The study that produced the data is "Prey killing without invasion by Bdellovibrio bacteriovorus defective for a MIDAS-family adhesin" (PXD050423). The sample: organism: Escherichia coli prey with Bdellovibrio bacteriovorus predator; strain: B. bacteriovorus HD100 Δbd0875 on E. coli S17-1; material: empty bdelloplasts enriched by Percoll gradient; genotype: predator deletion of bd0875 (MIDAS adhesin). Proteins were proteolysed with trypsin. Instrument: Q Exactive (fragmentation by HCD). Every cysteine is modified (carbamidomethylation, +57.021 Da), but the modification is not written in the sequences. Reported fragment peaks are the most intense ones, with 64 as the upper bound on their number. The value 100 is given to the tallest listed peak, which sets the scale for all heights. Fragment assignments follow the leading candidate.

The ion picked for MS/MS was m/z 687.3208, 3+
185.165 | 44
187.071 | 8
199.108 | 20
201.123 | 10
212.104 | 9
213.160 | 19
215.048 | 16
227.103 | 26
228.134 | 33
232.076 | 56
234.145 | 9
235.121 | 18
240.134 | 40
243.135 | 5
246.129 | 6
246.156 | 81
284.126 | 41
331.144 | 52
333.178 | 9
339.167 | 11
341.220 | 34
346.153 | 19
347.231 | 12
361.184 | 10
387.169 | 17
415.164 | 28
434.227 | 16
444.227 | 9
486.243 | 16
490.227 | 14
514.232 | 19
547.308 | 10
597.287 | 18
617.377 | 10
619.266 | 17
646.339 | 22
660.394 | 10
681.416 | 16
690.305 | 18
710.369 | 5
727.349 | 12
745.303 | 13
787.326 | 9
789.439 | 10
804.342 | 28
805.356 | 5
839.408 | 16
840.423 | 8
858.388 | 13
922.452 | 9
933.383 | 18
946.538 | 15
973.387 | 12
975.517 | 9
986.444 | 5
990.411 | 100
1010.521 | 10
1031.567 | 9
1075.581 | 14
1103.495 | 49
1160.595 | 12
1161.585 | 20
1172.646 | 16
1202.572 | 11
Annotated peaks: 246.156 -> y(2) +AR, 361.184 -> y(3) +D, 490.227 -> y(4) +E, 619.266 -> y(5) +E, 690.305 -> y(6) +A, 804.342 -> y(7) +N, 933.383 -> y(8) +E, 990.411 -> y(9) +G, 1103.495 -> y(10) +I, 1202.572 -> y(11) +V, 232.076 -> b(2) +AC, 331.144 -> b(3) +V, 444.227 -> b(4) +I, 727.349 -> b(7) +PEG, 858.388 -> b(8) +M, 787.326 -> y(7)-NH3, 973.387 -> y(9)-NH3, 986.444 -> y(18)-NH3^2+, 185.165 -> int(VI-CO), 187.071 -> int(EG), 199.108 -> int(PE-CO), 213.160 -> int(VI), 227.103 -> int(PE), 284.126 -> int(PEG), 415.164 -> int(PEGM), 514.232 -> int(PEGMV)
Putative peptide: ACVIPEGMVIGENAEEDAR
Conf.: near certain, 99%
PTMs: only the fixed ones
Chemical formula: C84H138N24O32S2
Monoisotopic mass: 2058.9350 Da
Error: +2.7 ppm
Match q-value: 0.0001
Order taken from the database: A1-C2, P5-G7, A18-R19